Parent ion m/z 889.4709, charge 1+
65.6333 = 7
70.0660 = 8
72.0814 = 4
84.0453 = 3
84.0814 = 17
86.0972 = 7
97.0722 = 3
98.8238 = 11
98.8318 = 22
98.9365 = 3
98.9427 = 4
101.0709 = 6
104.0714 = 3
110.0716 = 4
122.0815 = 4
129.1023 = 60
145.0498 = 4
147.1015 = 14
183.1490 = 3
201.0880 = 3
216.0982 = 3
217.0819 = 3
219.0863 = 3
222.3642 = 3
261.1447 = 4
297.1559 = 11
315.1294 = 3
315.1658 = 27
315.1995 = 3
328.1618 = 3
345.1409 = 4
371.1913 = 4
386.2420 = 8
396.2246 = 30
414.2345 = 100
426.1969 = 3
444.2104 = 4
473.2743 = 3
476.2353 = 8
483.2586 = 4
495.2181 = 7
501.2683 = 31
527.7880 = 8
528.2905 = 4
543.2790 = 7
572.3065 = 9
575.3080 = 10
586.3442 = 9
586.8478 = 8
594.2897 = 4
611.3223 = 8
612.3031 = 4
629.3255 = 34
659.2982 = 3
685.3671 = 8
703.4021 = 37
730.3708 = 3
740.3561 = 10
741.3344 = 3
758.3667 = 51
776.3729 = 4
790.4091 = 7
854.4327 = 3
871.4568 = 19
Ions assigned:
immonium V 72.08
immonium E-H2O 84.05
immonium K-NH3 84.08
immonium L/I 86.10
immonium Q 101.07
int(SQ) 216.10
y2 261.14
b3 315.17
int(SQE) 345.14
y3-H2O 371.19
a4 386.24
b4-H2O 396.22
b4 414.23
int(VSQE) 444.21
a5 473.27
y4 476.24
b5-H2O 483.26
b5 501.27
y5 575.31
b6-H2O 611.32
b6-NH3 612.30
b6 629.33
y6 703.40
a7 730.37
b7-H2O 740.36
b7-NH3 741.33
b7 758.37
prec-H2O 871.46
Peptide matches: {"GEKVSQEL": "90%"}
Elemental formula: C37H64N10O15
Precursor error: +9.4 ppm
Protein match: Bcl-2-like protein 13 (BCL2L13, Q9BXK5)
Residues whose order the peaks leave open: G1-E2

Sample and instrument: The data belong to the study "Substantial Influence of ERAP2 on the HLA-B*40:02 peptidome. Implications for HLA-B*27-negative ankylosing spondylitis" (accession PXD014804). Sample origin: Homo sapiens. The sample: strain: HMy2.C1R transfected with HLA-B*40:02; material: B lymphoblastoid cells; extract: HLA class I-bound peptides (W6/32 immunoaffinity, acid elution). Digestion: none; peptides measured without protease treatment. Data were collected with HCD fragmentation on Q Exactive.